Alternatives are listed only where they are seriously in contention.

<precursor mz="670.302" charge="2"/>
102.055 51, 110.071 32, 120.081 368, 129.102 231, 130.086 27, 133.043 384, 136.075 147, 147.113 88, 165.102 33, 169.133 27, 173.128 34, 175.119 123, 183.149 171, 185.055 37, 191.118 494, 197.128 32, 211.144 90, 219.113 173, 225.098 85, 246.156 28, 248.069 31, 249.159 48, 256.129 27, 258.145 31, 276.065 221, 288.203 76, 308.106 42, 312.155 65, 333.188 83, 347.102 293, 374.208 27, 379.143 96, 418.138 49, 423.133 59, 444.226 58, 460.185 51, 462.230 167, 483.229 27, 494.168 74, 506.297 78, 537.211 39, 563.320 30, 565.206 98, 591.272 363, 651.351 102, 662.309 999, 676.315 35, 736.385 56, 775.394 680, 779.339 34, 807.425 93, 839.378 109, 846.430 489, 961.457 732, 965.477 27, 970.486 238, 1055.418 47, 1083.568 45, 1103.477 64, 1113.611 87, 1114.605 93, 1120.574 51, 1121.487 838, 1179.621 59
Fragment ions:
* 175.12 = y1 +R
* 246.16 = y2 +A
* 333.19 = y3 +S
* 462.23 = y4 +E
* 591.27 = y5 +E
* 662.31 = y6 +A
* 775.39 = y7 +L
* 846.43 = y8 +A
* 961.46 = y9 +D
* 1121.49 = y10 +C(cam)
* 219.11 = b2 +AF
* 379.14 = b3 +C(cam)
* 494.17 = b4 +D
* 565.21 = b5 +A
* 1103.48 = y10-H2O
* 191.12 = a2
* 537.21 = a5
* 248.07 = int(C(cam)D-CO)
* 276.07 = int(C(cam)D)
* 308.11 = int(FC(cam))
* 347.10 = int(C(cam)DA)
* 423.13 = int(FC(cam)D)
* 460.19 = int(C(cam)DAL)
* 102.06 = imm(E)
* 120.08 = imm(F)
* 133.04 = imm(C(cam))
First choice: AFC(cam)DALAEESAR
Certainty: almost certain, 99%
Modifications: carbamidomethylation on C3 | Formula: C55H86N16O21S | Monoisotopic mass: 1338.5874 Da | Backbone bonds with an ion: 10 of 11 | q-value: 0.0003 | Order taken from the database: A1-F2

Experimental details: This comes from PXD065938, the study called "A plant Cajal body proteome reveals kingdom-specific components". Sample species: Nicotiana benthamiana. Cleavage enzyme: trypsin. Fragment peaks have been charge-reduced to 1+ wherever their charge could be determined.